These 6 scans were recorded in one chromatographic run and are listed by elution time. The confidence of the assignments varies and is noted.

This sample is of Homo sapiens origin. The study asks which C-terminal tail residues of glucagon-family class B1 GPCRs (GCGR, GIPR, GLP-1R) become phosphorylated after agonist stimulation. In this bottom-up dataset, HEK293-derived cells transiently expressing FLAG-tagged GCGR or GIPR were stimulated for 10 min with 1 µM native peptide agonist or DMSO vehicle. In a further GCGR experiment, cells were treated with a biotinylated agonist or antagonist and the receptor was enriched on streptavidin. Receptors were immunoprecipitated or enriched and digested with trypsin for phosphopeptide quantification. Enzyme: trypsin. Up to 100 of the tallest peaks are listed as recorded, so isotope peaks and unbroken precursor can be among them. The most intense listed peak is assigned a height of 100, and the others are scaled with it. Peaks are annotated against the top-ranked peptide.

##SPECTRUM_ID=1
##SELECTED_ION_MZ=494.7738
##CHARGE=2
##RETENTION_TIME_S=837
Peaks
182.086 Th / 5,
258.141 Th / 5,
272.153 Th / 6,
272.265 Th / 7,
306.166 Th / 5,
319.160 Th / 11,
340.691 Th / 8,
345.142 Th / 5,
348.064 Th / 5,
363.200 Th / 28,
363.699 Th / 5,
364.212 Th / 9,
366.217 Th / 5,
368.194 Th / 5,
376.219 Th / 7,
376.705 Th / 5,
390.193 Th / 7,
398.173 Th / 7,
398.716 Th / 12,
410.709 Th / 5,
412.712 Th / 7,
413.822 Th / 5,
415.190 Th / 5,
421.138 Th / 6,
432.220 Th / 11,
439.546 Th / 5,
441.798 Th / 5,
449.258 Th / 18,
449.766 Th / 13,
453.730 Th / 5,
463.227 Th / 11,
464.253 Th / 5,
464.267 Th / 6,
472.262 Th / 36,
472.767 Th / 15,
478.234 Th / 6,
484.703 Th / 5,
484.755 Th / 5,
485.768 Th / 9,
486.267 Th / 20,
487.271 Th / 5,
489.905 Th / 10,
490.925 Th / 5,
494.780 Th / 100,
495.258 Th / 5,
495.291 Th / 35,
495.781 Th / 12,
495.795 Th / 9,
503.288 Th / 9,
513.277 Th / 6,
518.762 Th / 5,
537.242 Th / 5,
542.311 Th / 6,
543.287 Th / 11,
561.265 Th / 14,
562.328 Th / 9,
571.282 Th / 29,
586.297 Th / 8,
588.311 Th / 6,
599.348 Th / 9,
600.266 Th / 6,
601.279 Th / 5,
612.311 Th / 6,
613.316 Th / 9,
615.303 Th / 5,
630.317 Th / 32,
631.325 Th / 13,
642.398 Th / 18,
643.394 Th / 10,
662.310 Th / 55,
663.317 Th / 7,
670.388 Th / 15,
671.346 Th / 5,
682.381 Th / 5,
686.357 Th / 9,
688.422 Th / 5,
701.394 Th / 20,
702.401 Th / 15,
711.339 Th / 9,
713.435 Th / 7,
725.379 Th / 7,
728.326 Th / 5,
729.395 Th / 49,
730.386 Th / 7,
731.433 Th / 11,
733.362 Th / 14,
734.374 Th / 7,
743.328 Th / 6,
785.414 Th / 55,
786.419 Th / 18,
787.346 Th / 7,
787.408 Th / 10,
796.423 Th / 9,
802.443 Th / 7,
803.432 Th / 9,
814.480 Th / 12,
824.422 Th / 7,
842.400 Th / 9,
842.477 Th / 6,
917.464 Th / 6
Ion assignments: 319.160 y2 | 390.193 y3 | 485.768 p-H2O++ | 486.267 b4 | 487.271 b4 isotope | 503.288 y4 | 599.348 b5 | 615.303 y5-NH3 | 670.388 b6 | 733.362 y6 | 785.414 b7 | 786.419 b7 isotope
Ranking:
1. VRTELADK(cam), probability 20%
2. VRTELAD(cam)K, probability 15%
Positional isomers that this scan does not fully resolve.

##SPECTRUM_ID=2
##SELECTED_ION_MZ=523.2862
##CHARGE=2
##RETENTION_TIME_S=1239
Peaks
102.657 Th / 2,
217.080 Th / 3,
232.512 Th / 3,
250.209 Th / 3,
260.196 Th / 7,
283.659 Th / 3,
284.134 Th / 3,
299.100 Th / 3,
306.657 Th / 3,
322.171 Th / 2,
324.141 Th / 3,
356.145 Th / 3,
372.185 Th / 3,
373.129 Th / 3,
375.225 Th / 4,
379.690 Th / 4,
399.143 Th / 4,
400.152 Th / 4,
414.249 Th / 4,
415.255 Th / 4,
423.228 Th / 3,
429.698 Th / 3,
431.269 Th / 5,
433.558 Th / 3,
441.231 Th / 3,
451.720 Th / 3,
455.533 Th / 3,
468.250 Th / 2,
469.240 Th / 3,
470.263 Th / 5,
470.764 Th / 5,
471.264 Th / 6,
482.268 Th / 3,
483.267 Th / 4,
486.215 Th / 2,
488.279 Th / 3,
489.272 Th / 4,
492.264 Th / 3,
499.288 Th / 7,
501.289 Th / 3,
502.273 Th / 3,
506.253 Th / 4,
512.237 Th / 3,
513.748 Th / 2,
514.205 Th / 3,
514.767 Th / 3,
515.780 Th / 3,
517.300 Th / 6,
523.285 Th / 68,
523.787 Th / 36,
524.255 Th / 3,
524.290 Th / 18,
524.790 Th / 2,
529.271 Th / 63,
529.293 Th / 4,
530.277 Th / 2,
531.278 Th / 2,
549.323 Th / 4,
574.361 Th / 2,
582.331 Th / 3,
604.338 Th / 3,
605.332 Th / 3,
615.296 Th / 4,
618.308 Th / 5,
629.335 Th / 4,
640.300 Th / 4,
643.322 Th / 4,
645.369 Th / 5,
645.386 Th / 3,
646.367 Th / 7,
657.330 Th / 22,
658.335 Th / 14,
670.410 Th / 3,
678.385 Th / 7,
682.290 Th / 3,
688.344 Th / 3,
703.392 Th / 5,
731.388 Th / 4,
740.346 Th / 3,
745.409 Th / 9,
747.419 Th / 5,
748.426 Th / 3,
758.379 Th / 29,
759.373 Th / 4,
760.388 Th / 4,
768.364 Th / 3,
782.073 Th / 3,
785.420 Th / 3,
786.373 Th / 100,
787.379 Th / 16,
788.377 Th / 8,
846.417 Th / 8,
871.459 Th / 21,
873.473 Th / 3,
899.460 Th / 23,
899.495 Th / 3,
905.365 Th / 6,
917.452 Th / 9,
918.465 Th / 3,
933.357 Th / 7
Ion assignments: 260.196 y2 | 284.134 b2-NH3 | 414.249 b3 | 441.231 b7-H2O++ | 499.288 y4-H2O | 514.767 p-NH3++ | 517.300 y4 | 523.285 p++ | 523.787 p++ isotope | 524.290 p++ 2nd isotope | 524.790 p++ 3rd isotope | 529.271 b4 | 530.277 b4 isotope | 615.296 y5-NH3 | 629.335 a5 | 640.300 b5-NH3 | 657.330 b5 | 658.335 b5 isotope | 745.409 y6 | 758.379 a6 | 768.364 b6-H2O | 786.373 b6 | 787.379 b6 isotope | 788.377 b6 2nd isotope | 871.459 a7 | 899.460 b7
Ranking:
1. (cam)-SRLDQELK, probability 70%

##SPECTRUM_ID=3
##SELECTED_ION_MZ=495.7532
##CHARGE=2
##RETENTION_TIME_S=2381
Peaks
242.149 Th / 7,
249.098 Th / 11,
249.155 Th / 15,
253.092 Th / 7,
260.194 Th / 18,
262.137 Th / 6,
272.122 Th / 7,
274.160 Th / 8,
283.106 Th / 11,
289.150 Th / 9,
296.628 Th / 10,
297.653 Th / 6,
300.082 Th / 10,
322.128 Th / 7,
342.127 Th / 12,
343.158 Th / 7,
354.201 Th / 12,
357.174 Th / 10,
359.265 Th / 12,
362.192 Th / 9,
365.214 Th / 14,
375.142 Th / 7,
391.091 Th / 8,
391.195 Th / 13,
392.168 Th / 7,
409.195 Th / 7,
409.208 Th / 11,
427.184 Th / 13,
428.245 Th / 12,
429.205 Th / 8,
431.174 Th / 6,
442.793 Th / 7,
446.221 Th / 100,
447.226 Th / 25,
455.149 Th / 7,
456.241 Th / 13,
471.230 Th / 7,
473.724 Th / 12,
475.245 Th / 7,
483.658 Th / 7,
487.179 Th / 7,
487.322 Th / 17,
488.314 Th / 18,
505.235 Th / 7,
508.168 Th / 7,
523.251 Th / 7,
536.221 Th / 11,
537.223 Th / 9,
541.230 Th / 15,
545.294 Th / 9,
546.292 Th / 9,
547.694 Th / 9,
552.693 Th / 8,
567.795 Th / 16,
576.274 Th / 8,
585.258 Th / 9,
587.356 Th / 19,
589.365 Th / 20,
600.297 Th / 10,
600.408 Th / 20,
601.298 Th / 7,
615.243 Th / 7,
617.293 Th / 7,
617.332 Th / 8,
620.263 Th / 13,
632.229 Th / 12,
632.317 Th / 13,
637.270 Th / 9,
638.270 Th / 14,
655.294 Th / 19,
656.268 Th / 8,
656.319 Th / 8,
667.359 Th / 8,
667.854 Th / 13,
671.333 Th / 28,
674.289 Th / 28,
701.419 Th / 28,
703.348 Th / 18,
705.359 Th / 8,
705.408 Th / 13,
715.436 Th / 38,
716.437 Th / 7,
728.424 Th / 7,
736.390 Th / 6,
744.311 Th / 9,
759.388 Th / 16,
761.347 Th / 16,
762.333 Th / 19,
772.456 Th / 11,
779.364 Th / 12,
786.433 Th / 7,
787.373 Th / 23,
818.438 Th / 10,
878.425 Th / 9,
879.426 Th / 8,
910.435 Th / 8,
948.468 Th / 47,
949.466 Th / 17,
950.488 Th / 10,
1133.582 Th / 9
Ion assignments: 260.194 y2 | 359.265 y3 | 391.091 b3 | 487.322 y5 | 600.408 y6 | 632.229 b6 | 715.436 y7 | 716.437 y7 isotope
Ranking:
1. DC(cam)DLGAVLK, probability 70%

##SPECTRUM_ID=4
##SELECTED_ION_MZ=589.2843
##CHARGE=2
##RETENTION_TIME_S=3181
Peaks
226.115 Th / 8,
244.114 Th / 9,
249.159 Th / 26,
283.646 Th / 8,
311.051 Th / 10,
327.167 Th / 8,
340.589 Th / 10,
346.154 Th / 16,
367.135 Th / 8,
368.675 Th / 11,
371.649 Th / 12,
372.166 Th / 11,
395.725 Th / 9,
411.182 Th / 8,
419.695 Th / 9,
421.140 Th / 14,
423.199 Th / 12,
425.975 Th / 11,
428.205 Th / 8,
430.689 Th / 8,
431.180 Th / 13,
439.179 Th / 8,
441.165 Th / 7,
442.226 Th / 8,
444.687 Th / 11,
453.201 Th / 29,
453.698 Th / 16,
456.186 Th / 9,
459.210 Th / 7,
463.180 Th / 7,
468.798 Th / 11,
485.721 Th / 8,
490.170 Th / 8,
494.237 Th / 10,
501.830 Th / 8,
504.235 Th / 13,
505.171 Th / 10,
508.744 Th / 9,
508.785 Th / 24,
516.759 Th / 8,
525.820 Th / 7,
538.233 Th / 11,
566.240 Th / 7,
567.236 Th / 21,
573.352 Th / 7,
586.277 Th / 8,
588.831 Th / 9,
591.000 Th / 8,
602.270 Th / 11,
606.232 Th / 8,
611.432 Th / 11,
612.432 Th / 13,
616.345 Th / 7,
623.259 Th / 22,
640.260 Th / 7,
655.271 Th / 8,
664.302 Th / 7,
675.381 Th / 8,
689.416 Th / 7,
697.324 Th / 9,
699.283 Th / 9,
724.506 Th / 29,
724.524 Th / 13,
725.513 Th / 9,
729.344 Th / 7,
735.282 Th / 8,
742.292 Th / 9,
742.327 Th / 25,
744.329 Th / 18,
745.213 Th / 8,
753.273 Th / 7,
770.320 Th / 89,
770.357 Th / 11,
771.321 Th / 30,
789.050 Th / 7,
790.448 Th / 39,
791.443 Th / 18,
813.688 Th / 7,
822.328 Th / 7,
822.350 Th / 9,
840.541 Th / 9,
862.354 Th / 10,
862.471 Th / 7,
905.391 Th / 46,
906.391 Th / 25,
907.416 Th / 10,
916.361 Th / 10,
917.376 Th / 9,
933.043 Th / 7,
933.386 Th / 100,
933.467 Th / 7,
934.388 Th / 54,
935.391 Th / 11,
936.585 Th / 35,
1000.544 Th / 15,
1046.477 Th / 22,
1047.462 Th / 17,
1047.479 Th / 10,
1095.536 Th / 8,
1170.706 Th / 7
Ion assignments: 421.140 b4-NH3 | 566.240 b5 | 606.232 b6-NH3 | 623.259 b6 | 770.320 b7 | 771.321 b7 isotope | 905.391 a8 | 906.391 a8 isotope | 916.361 b8-NH3 | 933.386 b8 | 934.388 b8 isotope | 935.391 b8 2nd isotope | 1046.477 b9 | 1047.479 b9 isotope
Ranking:
1. ANDHQGFYLL, probability 98%
Calculated monoisotopic mass: 1176.5564 Da | Share of listed intensity explained: 32%

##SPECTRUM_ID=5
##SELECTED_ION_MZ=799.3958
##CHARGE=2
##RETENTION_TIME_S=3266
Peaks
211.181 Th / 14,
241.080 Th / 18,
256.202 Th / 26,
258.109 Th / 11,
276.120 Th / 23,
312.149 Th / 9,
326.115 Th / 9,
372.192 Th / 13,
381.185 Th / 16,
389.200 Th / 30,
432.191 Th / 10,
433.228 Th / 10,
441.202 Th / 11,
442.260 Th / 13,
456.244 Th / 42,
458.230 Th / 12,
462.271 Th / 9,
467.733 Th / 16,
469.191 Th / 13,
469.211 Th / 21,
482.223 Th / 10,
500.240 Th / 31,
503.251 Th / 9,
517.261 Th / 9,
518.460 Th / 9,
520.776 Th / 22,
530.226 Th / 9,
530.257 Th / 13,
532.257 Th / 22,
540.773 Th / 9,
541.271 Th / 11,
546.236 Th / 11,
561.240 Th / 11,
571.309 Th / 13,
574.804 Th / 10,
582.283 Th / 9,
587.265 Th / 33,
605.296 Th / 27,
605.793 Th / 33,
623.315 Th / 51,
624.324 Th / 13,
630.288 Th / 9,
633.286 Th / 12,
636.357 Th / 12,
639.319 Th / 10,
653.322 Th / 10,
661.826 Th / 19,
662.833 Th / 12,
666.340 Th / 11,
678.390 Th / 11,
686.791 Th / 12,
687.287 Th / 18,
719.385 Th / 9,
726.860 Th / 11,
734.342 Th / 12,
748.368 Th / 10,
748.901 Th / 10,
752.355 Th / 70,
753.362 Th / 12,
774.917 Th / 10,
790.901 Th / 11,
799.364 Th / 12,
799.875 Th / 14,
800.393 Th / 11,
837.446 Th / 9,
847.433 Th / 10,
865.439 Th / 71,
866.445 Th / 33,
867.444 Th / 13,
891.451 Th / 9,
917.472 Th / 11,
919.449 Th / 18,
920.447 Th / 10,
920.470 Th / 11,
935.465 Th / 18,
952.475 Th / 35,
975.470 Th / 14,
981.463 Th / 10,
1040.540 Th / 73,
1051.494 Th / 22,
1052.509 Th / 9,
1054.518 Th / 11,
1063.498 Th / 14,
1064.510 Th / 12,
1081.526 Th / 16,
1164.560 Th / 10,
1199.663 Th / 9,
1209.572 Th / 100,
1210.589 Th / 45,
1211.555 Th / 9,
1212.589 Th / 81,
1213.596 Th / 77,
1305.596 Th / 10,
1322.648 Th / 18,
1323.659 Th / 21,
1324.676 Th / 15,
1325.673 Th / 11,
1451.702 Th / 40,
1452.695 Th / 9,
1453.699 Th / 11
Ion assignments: 258.109 y2-H2O | 276.120 y2 | 381.185 b4 | 389.200 y3 | 433.228 b8++ | 467.733 b9-H2O++ | 500.240 y4-NH3 | 517.261 y4 | 532.257 b10-H2O++ | 541.271 b10++ | 605.296 b11++ | 605.793 b11++ isotope | 623.315 b6 | 624.324 b6 isotope | 653.322 b12-NH3++ | 661.826 b12++ | 734.342 b7-H2O | 752.355 b7 | 753.362 b7 isotope | 837.446 a8 | 847.433 b8-H2O | 865.439 b8 | 866.445 b8 isotope | 867.444 b8 2nd isotope | 952.475 b9 | 975.470 y8 | 1063.498 b10-H2O | 1064.510 b10-H2O isotope | 1081.526 b10 | 1209.572 b11 | 1322.648 b12 | 1323.659 b12 isotope | 1451.702 b13 | 1452.695 b13 isotope | 1453.699 b13 2nd isotope
Ranking:
1. HATALEELSEQLEQ, probability 99%
Calculated monoisotopic mass: 1596.7631 Da | Share of listed intensity explained: 45%

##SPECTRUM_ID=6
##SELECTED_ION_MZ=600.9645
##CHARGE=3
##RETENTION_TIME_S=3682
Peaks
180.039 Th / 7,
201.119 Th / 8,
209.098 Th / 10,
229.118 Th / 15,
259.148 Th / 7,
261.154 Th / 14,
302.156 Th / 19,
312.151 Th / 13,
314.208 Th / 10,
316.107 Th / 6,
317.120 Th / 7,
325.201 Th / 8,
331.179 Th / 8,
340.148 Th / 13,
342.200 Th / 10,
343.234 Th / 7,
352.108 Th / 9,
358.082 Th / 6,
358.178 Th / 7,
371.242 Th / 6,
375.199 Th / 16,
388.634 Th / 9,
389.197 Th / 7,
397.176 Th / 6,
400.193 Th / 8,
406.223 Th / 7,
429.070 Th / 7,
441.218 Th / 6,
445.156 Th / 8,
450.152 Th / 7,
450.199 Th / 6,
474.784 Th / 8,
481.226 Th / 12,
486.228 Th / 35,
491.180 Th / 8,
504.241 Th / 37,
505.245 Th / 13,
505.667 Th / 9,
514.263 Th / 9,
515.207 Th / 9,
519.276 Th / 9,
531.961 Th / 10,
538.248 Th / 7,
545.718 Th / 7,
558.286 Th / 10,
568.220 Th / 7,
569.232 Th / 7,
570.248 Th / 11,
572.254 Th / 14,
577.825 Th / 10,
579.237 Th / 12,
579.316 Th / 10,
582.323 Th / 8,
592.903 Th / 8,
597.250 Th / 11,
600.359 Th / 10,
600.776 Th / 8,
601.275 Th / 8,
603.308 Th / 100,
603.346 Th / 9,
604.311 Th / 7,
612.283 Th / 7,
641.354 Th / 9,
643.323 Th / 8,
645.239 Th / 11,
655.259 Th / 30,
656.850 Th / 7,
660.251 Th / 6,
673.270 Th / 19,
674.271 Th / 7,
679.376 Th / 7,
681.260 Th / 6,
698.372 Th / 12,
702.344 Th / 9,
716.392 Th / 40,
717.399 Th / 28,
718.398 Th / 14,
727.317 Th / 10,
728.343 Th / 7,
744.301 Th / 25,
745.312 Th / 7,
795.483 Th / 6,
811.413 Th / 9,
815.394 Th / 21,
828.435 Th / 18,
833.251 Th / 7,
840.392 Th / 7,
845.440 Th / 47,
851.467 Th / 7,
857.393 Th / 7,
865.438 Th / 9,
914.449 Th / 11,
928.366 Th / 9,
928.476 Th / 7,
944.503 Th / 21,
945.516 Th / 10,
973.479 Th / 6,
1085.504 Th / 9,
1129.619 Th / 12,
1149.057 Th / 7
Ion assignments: -
Ranking: no confident match